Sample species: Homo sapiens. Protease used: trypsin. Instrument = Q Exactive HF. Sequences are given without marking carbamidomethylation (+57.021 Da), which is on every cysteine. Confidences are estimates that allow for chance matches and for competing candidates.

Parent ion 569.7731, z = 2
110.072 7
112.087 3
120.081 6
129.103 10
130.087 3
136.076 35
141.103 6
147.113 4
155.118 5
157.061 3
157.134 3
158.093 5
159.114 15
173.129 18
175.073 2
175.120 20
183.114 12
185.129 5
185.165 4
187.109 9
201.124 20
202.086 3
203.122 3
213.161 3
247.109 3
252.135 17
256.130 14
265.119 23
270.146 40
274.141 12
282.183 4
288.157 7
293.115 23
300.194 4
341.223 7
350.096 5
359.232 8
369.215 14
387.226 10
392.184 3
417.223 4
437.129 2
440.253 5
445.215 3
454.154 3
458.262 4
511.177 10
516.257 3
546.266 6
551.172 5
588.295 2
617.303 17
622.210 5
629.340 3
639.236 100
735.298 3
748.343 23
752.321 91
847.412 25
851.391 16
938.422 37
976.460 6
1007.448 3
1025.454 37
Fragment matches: F immonium = 120.081, y1-H2O+ = 129.103, y1-NH3+ = 130.087, y1+ = 147.113, a2+ = 173.129, b2-H2O+ = 183.114, y2-NH3+ = 187.109, b2+ = 201.124, b3-H2O+ = 270.146, b3+ = 288.157, y8+ = 851.391, y9+ = 938.422, y10-H2O+ = 1007.448, y10+ = 1025.454
Likeliest peptide: LSSAQDEGFGK (good, 90%)
Chemical formula: C48H75N13O19; Monoisotopic mass: 1137.5302 Da; Mass error: +1.3 ppm; Explained intensity: 27%; Backbone bonds with an ion: 4 of 10; Organism: Homo sapiens; Precursor neutral mass: 1137.532 Da